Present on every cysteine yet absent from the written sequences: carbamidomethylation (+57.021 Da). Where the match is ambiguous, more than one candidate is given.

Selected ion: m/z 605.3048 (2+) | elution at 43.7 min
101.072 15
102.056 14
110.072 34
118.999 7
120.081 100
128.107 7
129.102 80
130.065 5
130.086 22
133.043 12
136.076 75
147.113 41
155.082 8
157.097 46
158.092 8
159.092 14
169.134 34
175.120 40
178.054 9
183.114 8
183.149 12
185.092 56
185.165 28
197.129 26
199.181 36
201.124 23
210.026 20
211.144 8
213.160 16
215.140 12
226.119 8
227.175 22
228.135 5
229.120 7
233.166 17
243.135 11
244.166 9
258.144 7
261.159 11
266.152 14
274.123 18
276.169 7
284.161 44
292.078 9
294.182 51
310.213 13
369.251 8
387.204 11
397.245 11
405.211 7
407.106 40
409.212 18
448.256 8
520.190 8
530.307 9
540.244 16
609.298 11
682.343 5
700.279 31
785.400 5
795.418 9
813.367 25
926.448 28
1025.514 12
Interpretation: SPVLICMDFK
Confidence: 0.99
Elemental formula: C54H88N12O15S2
Precursor error: +1.4 ppm
Intensity explained: 52%
Organism: Homo sapiens
Measured neutral mass: 1208.595 Da
Identified fragments:
- imm(F), 120.08
- y1-H2O+, 129.10
- y1-NH3+, 130.09
- imm(C(cam)), 133.04
- y1+, 147.11
- a2+, 157.10
- b2+, 185.09
- b3-H2O+, 266.15
- y2-H2O+, 276.17
- b3+, 284.16
- y2+, 294.18
- PVL internal, 310.21
- a4+, 369.25
- LIC internal, 387.20
- b4+, 397.25
- CMD internal, 407.11
- y3+, 409.21
- ICMD internal, 520.19
- y4+, 540.24
- y5+, 700.28
- y6+, 813.37
- y7+, 926.45
- y8+, 1025.51

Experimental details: Sample from Homo sapiens. Recorded for this sample: material: ejaculated spermatozoa. The experiment used HCD for fragmentation.